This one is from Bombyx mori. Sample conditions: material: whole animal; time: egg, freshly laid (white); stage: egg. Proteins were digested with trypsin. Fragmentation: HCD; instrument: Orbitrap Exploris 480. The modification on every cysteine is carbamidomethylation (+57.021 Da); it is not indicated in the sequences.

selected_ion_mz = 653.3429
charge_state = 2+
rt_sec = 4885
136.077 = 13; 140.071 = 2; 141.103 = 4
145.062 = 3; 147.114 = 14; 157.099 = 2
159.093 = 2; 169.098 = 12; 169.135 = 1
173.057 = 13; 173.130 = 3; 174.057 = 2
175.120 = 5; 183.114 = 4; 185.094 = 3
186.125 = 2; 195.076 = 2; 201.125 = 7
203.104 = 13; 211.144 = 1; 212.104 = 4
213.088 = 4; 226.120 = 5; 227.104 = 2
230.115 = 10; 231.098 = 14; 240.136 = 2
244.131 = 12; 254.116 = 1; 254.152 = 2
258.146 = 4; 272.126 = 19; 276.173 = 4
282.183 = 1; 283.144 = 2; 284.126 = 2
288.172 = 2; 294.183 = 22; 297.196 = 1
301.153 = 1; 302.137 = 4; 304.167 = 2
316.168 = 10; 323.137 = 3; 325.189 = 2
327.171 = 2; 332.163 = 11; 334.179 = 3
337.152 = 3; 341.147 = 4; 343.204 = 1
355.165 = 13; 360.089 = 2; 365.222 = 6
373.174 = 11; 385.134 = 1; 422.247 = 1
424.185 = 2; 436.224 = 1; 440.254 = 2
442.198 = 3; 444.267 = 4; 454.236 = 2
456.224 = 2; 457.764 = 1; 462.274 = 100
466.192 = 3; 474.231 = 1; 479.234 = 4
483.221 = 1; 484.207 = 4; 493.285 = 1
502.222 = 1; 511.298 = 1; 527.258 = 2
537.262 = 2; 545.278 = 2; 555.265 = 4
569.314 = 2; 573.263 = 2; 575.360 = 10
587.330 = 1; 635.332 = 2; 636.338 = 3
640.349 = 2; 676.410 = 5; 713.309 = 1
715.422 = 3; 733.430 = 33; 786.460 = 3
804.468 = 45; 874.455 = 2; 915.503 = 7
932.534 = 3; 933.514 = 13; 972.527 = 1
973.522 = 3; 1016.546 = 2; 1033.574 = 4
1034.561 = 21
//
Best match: DGVTQ[+0.9840]AGTLPAFK
ID confidence: high
Error: +7.7 ppm
Explained intensity: 77%
Backbone bonds with an ion: 11 of 12
Observed mass: 1304.671 Da
Residues whose order the peaks leave open: D1-G2
Ions assigned: int PA-CO at 141.103, a2 at 145.062, y1 at 147.114, int GV at 157.099, int PA at 169.098, b2 at 173.057, int VT-CO at 173.130, int VT-H2O at 183.114, int VT at 201.125, int TQ[+0.9840]-CO at 203.104, int LP at 211.144, int AGT-H2O at 212.104, int TQ[+0.9840]-H2O at 213.088, int AGT at 230.115, int TQ[+0.9840] at 231.098, int GVT-H2O at 240.136, a3 at 244.131, b3-H2O at 254.116, int GVT at 258.146, b3 at 272.126, y2-H2O at 276.173, int LPA at 282.183, int TQ[+0.9840]A-H2O at 284.126, y2 at 294.183, int TQ[+0.9840]A at 302.137, int PAF at 316.168, b4-H2O at 355.165, y3 at 365.222, b4 at 373.174, y4-H2O at 444.267, y4 at 462.274, b5-H2O at 484.207, b5 at 502.222, y5 at 575.360, y6 at 676.410, b8-H2O at 713.309, y7-H2O at 715.422, y7 at 733.430, y8-H2O at 786.460, y8 at 804.468, y9-H2O at 915.503, y9 at 933.514, y10-H2O at 1016.546, y10 at 1034.561